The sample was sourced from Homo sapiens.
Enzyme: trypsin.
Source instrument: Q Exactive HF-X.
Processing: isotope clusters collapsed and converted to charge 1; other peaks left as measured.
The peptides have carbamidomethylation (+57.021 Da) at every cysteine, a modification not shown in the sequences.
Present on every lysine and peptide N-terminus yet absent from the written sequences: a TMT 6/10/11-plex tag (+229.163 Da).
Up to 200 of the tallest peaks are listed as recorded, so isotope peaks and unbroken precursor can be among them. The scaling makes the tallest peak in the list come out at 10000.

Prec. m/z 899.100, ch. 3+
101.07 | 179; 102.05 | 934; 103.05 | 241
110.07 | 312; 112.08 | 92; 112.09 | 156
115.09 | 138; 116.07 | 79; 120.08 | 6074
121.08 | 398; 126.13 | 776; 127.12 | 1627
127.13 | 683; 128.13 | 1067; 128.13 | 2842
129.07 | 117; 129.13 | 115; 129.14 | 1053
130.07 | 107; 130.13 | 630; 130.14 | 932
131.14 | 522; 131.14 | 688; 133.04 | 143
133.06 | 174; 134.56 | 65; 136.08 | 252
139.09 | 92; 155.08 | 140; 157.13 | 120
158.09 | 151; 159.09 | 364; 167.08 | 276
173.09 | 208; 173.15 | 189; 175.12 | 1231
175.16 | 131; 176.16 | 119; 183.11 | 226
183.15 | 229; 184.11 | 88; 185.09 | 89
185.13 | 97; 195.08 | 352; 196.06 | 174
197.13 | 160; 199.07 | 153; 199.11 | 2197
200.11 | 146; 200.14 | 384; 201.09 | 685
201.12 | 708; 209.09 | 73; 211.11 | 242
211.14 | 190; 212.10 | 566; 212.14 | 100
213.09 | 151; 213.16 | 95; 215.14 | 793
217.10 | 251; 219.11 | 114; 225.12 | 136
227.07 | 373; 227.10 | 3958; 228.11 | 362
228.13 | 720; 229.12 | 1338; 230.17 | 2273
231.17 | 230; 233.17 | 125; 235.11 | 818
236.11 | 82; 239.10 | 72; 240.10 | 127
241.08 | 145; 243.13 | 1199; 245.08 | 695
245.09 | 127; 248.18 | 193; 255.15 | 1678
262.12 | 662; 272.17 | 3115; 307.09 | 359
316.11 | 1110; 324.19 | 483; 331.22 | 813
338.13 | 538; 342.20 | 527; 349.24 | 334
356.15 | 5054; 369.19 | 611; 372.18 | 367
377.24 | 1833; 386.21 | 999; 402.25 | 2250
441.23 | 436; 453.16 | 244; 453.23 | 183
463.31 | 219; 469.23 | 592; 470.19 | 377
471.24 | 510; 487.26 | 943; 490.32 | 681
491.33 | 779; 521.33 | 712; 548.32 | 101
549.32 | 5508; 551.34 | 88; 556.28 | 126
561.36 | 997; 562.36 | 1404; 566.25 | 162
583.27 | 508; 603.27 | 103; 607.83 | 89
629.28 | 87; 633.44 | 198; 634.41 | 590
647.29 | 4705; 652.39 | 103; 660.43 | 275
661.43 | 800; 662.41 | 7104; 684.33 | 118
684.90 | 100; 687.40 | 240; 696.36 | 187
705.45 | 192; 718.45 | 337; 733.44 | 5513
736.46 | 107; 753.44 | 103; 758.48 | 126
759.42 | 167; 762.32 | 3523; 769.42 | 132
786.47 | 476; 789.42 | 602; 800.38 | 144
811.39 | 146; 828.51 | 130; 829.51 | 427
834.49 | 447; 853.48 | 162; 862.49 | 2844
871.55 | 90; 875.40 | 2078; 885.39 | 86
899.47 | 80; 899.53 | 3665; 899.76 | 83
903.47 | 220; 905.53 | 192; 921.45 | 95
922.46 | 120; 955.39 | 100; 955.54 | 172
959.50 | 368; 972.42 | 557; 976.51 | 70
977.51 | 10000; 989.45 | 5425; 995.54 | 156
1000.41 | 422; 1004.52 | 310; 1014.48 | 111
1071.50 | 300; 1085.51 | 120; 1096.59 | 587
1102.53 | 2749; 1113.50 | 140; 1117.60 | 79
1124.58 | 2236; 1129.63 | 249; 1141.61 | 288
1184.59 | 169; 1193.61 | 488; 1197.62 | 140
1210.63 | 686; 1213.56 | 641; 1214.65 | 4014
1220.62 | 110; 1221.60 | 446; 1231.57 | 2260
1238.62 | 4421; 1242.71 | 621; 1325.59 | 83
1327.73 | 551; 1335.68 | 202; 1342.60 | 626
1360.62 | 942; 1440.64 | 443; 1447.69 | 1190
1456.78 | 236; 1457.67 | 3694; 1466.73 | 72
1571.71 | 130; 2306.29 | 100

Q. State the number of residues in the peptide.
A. 21 residues in total.

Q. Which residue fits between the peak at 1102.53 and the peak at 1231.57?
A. The gap is 129.04, which matches glutamate (E), residue mass 129.04.

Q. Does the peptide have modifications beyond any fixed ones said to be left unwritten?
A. No reportable modification.

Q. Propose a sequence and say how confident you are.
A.
1. TAFLAEDFNPEEINLDCTNPR | firm, 99%

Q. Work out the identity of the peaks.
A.
  175.12 y1
  272.17 y2
  386.21 y3
  487.26 y4
  647.29 y5
  762.32 y6
  875.40 y7
  989.45 y8
  1102.53 y9
  1231.57 y10
  1360.62 y11
  1457.67 y12
  1571.71 y13
  331.22 b1
  402.25 b2
  549.32 b3
  662.41 b4
  733.44 b5
  862.49 b6
  977.51 b7
  1124.58 b8
  1238.62 b9
  1335.68 b10
  158.09 y1-NH3
  255.15 y2-NH3
  369.19 y3-NH3
  629.28 y5-H2O
  972.42 y8-NH3
  1085.51 y9-NH3
  1213.56 y10-H2O
  1342.60 y11-H2O
  1440.64 y12-NH3
  959.50 b7-H2O
  1220.62 b9-H2O
  1221.60 b9-NH3
  1447.69 b11-NH3
  521.33 a3
  634.41 a4
  705.45 a5
  834.49 a6
  1096.59 a8
  1210.63 a9
  157.13 internal LA-CO
  173.09 internal AE-CO
  184.11 internal NP-CO
  185.13 internal LA
  199.11 internal PE-CO
  200.14 internal IN-CO
  201.09 internal AE
  201.12 internal LD-CO
  209.09 internal PE-H2O
  212.10 internal NP
  215.14 internal EI-CO
  219.11 internal AF
  225.12 internal EI-H2O
  227.07 internal ED-H2O
  227.10 internal PE
  228.13 internal IN
  229.12 internal LD
  243.13 internal EI
  245.08 internal ED
  262.12 internal FN
  316.11 internal AED
  338.13 internal PEE-H2O
  356.15 internal PEE
  372.18 internal EEI
  469.23 internal PEEI
  470.19 internal NPEE
  583.27 internal PEEIN
  696.36 internal PEEINL
  102.05 E immonium
  112.09 R-NH3 immonium
  120.08 F immonium
  133.04 C(cam) immonium
  230.17 cleaved tag
  126.13 reporter ion
  127.12 reporter ion
  127.13 reporter ion
  128.13 reporter ion
  128.13 reporter ion
  129.13 reporter ion
  129.14 reporter ion
  130.13 reporter ion
  130.14 reporter ion
  131.14 reporter ion
  131.14 reporter ion
  121.08 F immonium 13C
  200.11 internal PE-CO 13C
  228.11 internal PE 13C
  231.17 cleaved tag 13C

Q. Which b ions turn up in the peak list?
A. b1, b2, b3, b4, b5, b6, b7, b8, b9 and b10.

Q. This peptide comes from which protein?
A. Rab-like protein 3 (RABL3, Q5HYI8), residues 164 to 184.